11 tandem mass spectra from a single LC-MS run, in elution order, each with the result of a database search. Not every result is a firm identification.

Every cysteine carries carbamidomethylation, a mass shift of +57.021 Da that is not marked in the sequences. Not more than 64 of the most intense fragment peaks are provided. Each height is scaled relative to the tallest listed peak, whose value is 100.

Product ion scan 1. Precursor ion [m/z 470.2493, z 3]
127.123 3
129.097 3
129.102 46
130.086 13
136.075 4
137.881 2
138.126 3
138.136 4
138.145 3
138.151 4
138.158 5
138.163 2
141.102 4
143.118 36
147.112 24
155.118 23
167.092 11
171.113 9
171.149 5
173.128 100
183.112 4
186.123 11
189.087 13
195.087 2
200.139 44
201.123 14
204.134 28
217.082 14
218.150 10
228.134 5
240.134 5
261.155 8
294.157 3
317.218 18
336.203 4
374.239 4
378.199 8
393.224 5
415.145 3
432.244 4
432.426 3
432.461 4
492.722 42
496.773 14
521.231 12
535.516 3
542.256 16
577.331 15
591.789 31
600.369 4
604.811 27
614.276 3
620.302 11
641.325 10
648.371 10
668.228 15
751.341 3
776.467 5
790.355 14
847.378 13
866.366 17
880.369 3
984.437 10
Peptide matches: {"SLSESEKAPYVAK": 0.99}
Backbone bonds with an ion: 8 of 12
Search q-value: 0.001
Observed mass: 1407.726 Da
Order taken from the database: S1-L2, S3-E4, S5-E6, P9-Y10
Annotation:
y1 147.112
y2 218.150
y3 317.218
y5 577.331
y6 648.371
y7 776.467
y9++ 496.773
y11++ 604.811
b2 201.123
y1-H2O 129.102
y1-NH3 130.086
y2-H2O 200.139
b2-H2O 183.112
a2 173.128
Y immonium 136.075

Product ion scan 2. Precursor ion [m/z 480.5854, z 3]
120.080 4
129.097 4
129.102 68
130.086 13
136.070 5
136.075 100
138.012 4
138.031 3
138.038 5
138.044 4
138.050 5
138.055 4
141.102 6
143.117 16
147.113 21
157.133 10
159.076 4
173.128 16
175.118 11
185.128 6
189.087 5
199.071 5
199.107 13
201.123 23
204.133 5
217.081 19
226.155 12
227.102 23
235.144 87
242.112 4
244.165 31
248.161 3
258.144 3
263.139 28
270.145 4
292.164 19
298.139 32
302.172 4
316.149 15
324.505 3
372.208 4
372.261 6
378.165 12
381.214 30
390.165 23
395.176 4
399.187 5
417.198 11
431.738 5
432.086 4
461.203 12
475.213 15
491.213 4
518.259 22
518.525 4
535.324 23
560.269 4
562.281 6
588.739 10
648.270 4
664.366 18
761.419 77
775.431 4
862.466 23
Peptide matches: {"YVDTVTPEYKPK": 0.99}
Backbone bonds with an ion: 9 of 11
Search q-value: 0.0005
Observed mass: 1438.734 Da
Order taken from the database: Y1-V2, T4-V5
Annotation:
y1 147.113
y2 244.165
y3 372.261
y4 535.324
y5 664.366
y6 761.419
y6++ 381.214
y7 862.466
y7++ 431.738
b2 263.139
b3 378.165
y1-H2O 129.102
y1-NH3 130.086
y2-H2O 226.155
y6-H2O++ 372.208
b4-H2O 461.203
b5-H2O 560.269
a2 235.144
internal-TV-CO 173.128
internal-DT-CO 189.087
internal-DT-H2O 199.071
internal-TP 199.107
internal-TV 201.123
internal-DT 217.081
internal-PE 227.102
internal-YK 292.164
internal-VDT-H2O 298.139
internal-TVT 302.172
internal-VDT 316.149
internal-PEY 390.165
internal-DTVT 417.198
internal-TPEY 491.213
internal-PEYK 518.259
Y immonium 136.075

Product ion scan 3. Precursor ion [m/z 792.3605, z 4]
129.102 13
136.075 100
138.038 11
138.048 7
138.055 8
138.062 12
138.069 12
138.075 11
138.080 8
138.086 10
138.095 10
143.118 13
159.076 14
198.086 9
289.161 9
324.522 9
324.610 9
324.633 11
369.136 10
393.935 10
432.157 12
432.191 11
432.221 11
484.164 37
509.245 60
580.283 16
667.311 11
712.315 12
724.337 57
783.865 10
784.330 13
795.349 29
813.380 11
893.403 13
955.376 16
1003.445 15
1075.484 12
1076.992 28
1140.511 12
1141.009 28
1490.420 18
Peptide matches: {"KPQVEESYGSGYGSRPQGGGEEYGSAGYGGR": 0.60}
Observed mass: 3165.413 Da
Annotation:
y3 289.161
y5 509.245
y6 580.283
y7 667.311
y8 724.337
b15++ 813.380
b22++ 1140.511
Y immonium 136.075
b22++ isotope 1141.009

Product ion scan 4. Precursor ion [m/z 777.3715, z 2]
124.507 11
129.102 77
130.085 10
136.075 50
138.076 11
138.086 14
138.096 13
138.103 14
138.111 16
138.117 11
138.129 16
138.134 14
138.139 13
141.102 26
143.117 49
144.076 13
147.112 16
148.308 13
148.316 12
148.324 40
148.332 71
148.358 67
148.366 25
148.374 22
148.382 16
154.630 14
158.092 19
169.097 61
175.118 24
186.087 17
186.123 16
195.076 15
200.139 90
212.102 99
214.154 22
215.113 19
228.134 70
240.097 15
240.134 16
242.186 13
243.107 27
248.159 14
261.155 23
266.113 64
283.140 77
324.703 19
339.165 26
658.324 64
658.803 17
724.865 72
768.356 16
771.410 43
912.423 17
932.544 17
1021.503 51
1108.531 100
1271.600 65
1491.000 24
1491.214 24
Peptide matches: {"NPAYSSYINSPNAR": 0.99}
Backbone bonds with an ion: 7 of 13
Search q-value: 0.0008
Observed mass: 1552.728 Da
Order taken from the database: N1-P2, S6-Y7, N9-A13
Annotation:
y1 175.118
y6 658.324
y7 771.410
y9 1021.503
y10 1108.531
y11 1271.600
b2 212.102
b3 283.140
y1-NH3 158.092
b2-NH3 195.076
b3-NH3 266.113
p-H2O++ 768.356
Y immonium 136.075

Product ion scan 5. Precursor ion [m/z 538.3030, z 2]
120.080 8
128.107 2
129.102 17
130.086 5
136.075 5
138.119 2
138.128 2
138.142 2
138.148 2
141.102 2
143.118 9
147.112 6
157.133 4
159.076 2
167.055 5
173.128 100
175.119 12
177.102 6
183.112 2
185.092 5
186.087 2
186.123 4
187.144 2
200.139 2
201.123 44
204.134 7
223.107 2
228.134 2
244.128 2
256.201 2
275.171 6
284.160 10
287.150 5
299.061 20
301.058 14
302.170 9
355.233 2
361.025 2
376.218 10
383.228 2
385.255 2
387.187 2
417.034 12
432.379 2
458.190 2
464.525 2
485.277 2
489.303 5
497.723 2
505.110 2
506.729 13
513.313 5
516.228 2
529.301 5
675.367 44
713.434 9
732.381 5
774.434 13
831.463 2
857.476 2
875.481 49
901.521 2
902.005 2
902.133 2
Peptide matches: {"TVTVGELTAGK": 0.99}
Backbone bonds with an ion: 8 of 10
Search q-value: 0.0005
Observed mass: 1074.591 Da
Order taken from the database: T1-V2, G5-E6
Annotation:
y1 147.112
y2 204.134
y3 275.171
y4 376.218
y5 489.303
y7 675.367
y8 774.434
y9 875.481
b2 201.123
b3 302.170
y1-H2O 129.102
y1-NH3 130.086
y2-H2O 186.123
y9-H2O 857.476
b2-H2O 183.112
b3-H2O 284.160
b4-H2O 383.228
a2 173.128
p-H2O++ 529.301
internal-TVGE 387.187

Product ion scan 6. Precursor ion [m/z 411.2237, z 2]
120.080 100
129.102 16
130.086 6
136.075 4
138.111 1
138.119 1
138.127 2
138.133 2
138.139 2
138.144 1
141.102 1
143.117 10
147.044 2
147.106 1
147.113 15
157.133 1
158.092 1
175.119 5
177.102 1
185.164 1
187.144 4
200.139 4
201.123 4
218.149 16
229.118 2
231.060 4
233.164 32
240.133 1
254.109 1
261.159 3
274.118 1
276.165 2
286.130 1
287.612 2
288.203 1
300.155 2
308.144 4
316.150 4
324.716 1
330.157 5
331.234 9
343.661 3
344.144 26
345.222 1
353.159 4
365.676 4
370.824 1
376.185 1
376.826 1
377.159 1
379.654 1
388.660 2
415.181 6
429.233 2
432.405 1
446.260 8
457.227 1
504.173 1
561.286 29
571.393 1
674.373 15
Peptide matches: {"FLDDLAK": 0.99}
Backbone bonds with an ion: 6 of 6
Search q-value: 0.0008
Observed mass: 820.433 Da
Order taken from the database: none
Annotation:
y1 147.113
y2 218.149
y3 331.234
y4 446.260
y5 561.286
y6 674.373
b2 261.159
b3 376.185
y1-H2O 129.102
y1-NH3 130.086
y2-H2O 200.139
y2-NH3 201.123
y4-NH3 429.233
a2 233.164
internal-LD 229.118
internal-DD 231.060
internal-DLA 300.155
internal-LDD 344.144
internal-DDLA 415.181
internal-LDDL 457.227
F immonium 120.080

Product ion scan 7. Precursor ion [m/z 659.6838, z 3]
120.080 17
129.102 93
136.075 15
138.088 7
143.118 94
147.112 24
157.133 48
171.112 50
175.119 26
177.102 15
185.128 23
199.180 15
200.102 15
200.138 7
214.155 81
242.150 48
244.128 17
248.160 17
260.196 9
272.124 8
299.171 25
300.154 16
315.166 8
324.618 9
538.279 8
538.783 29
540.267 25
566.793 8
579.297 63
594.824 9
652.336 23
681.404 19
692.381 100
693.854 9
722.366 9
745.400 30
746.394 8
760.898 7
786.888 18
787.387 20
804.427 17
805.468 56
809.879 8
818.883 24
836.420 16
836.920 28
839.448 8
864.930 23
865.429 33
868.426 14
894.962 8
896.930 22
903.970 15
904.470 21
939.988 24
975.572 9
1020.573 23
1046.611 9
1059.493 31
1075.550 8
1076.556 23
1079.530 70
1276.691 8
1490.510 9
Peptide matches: {"VAEASDKTEAGLILTETTK": 0.99}
Backbone bonds with an ion: 11 of 18
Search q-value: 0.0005
Observed mass: 1976.030 Da
Order taken from the database: V1-A2, A4-K7, T8-E9, T15-T17
Annotation:
y1 147.112
y2 248.160
y5 579.297
y6 692.381
y7 805.468
y9 975.572
y10 1046.611
y12 1276.691
y16++ 839.448
y17++ 903.970
b2 171.112
b3 300.154
b11 1059.493
y1-H2O 129.102
y17-H2O++ 894.962
a2 143.118
internal-AGL 242.150
internal-AEA 272.124
y17++ isotope 904.470

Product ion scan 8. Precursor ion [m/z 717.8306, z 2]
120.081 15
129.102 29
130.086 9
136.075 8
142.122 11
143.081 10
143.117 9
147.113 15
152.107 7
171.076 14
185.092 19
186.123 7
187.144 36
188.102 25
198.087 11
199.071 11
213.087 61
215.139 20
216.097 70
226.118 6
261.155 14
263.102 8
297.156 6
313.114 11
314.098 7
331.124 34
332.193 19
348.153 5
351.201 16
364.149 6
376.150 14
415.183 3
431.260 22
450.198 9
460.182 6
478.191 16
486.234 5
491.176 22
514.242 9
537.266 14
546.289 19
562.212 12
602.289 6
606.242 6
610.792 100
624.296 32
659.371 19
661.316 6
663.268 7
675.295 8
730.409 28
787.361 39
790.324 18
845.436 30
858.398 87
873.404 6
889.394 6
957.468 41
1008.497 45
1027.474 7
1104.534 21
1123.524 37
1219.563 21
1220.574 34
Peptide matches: {"NTDFVAYSGEGFK": 0.99}
Backbone bonds with an ion: 9 of 12
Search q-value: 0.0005
Observed mass: 1433.647 Da
Order taken from the database: N1-T2, G9-E10, G11-F12
Annotation:
y1 147.113
y3 351.201
y5 537.266
y6 624.296
y7 787.361
y8 858.398
y9 957.468
y10 1104.534
y11 1219.563
b2 216.097
b3 331.124
b4 478.191
y1-H2O 129.102
y1-NH3 130.086
b2-H2O 198.087
b2-NH3 199.071
b3-H2O 313.114
b3-NH3 314.098
b4-H2O 460.182
a2 188.102
a4 450.198
internal-TDF 364.149
F immonium 120.081
Y immonium 136.075
Likely interfering peptide: LTPDYDALDVANK, 2+, precursor 717.86. Ions: b2 215.139, y2 261.155, y3 332.193, y4 431.260, y5 546.289, y6 659.371, y7 730.409, y8 845.436, y9 1008.497, y10 1123.524, y11 1220.574

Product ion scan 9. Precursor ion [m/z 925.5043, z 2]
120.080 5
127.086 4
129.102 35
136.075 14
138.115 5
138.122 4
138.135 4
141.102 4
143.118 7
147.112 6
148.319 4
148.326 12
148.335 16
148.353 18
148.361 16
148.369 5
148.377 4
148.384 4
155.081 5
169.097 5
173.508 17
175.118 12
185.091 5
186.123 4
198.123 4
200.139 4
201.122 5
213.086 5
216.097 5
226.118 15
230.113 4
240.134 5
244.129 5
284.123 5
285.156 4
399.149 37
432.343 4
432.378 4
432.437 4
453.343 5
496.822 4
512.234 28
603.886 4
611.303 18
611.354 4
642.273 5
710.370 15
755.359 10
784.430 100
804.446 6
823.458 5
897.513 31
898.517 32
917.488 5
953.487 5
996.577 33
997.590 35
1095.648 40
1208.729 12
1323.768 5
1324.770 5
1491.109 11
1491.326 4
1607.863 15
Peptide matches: {"DKPDADIVVLPAGSPVTR": 0.90}
Backbone bonds with an ion: 8 of 17
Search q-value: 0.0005
Observed mass: 1848.994 Da
Order taken from the database: D1-K2, P3-A5, P11-T17
Annotation:
y1 175.118
y8 784.430
y9 897.513
y10 996.577
y11 1095.648
y12 1208.729
y13 1323.768
b2 244.129
b6 642.273
b7 755.359
b9 953.487
b2-H2O 226.118
internal-AGS 216.097
internal-PDA 284.123
internal-PDAD 399.149
internal-PDADI 512.234
internal-PDADIV 611.303
y9 isotope 898.517
y13 isotope 1324.770

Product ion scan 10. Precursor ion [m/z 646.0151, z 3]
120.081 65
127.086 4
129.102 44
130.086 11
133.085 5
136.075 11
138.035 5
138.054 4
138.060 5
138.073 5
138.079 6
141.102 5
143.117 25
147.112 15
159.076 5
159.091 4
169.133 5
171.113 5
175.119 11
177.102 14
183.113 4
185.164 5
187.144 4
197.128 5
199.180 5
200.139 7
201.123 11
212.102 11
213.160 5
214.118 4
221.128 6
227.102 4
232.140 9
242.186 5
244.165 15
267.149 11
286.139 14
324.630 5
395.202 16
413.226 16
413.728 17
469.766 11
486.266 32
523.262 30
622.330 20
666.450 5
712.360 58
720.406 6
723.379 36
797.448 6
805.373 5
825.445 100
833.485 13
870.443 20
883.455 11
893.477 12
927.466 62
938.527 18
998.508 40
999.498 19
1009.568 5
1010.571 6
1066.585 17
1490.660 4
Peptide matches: {"TRLDPELIAGFTVQYGR": 0.99}
Backbone bonds with an ion: 12 of 16
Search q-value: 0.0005
Observed mass: 1935.023 Da
Order taken from the database: T1-D4, P5-E6
Annotation:
y1 175.119
y2 232.140
y3 395.202
y4 523.262
y5 622.330
y6 723.379
y7 870.443
y8 927.466
y9 998.508
b4 486.266
b6 712.360
b7 825.445
b7++ 413.226
b8 938.527
b8++ 469.766
b9 1009.568
b10 1066.585
a7 797.448
internal-TV-H2O 183.113
internal-TV 201.123
internal-PE 227.102
F immonium 120.081
Y immonium 136.075

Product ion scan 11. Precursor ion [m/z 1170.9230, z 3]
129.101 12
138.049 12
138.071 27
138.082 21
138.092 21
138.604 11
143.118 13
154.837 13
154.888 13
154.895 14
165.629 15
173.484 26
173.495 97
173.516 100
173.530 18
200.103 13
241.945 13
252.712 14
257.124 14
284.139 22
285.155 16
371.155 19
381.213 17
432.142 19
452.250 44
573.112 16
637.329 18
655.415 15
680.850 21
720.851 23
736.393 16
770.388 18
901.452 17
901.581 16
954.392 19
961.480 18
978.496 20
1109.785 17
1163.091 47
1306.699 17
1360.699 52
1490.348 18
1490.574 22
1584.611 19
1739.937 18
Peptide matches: {"VGQAIDKDDLAAAGDVLGPASDAPWVQNVNAAFSK": 0.90}
Backbone bonds with an ion: 10 of 34
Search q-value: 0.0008
Observed mass: 3509.747 Da
Order taken from the database: V1-Q3, A4-D15, L17-G18, P19-A23, P24-V26, Q27-N28, N30-A31, F33-K35
Annotation:
y3 381.213
y4 452.250
y6 637.329
y7 736.393
y9 978.496
y12 1360.699
y12++ 680.850
y17++ 901.452
b3 285.155
b15++ 720.851
b16++ 770.388
y9-NH3 961.480
a2 129.101
internal-AAG 200.103
internal-GQA 257.124
internal-PASD 371.155

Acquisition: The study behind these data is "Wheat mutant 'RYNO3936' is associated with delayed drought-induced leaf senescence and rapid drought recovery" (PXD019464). This sample is of Triticum aestivum origin. Sample conditions: material: leaf. Digestion enzyme: trypsin. Tandem mass spectra were obtained on Orbitrap Fusion.